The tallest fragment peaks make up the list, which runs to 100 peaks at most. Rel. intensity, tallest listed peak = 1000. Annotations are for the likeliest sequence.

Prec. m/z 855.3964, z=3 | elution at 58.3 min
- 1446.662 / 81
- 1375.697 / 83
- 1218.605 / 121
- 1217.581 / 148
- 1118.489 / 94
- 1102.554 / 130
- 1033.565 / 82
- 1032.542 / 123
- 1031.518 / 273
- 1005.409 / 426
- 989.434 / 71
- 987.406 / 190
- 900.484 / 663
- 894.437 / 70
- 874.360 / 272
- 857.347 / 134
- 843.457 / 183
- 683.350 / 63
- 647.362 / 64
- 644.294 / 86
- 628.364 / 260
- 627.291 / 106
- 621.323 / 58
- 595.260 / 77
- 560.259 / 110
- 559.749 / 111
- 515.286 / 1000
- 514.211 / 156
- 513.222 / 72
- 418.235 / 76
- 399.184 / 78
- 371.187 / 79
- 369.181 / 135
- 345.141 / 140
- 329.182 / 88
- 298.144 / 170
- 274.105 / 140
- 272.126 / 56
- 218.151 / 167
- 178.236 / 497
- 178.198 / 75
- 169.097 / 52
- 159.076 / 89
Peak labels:
ion	m/z
y2	218.151
y4	418.235
y5	515.286
y6	628.364
y8	843.457
y9	900.484
y10	1031.518
y11	1102.554
y12	1217.581
y15	1446.662
b8	874.360
b9	1005.409
b10	1118.489
y3-18	329.182
b5-18	513.222
b6-17	627.291
b8-17	857.347
b9-18	987.406
int. AS	159.076
int. PA	169.097
int. GVD	272.126
int. SAD	274.105
int. ASAD	345.141
Suggested sequence: QMGVDIDDMLASADAMGSQLPAEAK
Confidence: almost certain
Mods: none; Molecular formula: C105H174N28O40S3; Precursor mass error: +2.7 ppm; Matched intensity: 68%; Cleavages seen: 12 of 24; Protein: Uncharacterized protein (I4F81_010888, A0ACC3CDQ0); Measured neutral mass: 2563.167 Da

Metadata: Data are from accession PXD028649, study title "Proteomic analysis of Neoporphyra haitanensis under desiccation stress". The origin of the sample is Pyropia haitanensis. The study asks how the intertidal red alga Neoporphyra haitanensis responds at the protein level to desiccation and rehydration cycling. Thalli were air-dried to set relative water contents and then rehydrated. These runs compare fully hydrated thalli with thalli dried to 5% relative water content, using label-free proteomics. Digestion protease: trypsin. Data were collected with HCD fragmentation on Orbitrap Fusion Lumos.